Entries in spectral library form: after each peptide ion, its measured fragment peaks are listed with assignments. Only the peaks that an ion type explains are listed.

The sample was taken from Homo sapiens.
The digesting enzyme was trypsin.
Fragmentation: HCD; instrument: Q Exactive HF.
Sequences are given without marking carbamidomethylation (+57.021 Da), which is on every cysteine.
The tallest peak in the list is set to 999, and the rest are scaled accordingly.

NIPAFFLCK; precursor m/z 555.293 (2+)
120.08	371	Imm-F
129.10	55	y_1-H2O
141.10	266	internal-PA-CO
169.10	240	internal-PA
200.14	999	a_2
228.13	50	b_2
267.15	37	internal-FF-CO
274.12	36	internal-LC
289.13	38	y_2-H2O
295.14	35	internal-FF
307.14	369	y_2
316.17	189	internal-PAF
420.23	123	y_3
441.73	33	y_7^2
463.23	111	internal-PAFF
567.30	125	y_4
576.32	135	internal-PAFFL
714.37	131	y_5
785.40	119	y_6
882.46	259	y_7
Confidence in the match: 99%

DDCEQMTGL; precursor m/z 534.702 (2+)
101.07	83	Imm-Q
104.05	272	Imm-M
131.08	116	internal-TG-CO
132.10	917	y_1
133.04	365	Imm-C(cam)
159.08	406	internal-TG
171.11	110	y_2-H2O
189.12	999	y_2
203.07	150	a_2
205.10	100	internal-MT-CO
215.09	63	internal-MT-H2O
231.06	203	b_2
233.10	117	internal-MT
240.10	130	internal-EQ-H2O
258.11	69	internal-EQ
272.16	59	y_3-H2O
276.07	69	internal-DC
290.08	252	internal-CE
290.17	199	y_3
391.09	272	b_3
403.20	88	y_4-H2O
418.14	306	internal-CEQ
520.13	150	b_4
648.19	131	b_5
Confidence in the match: 99%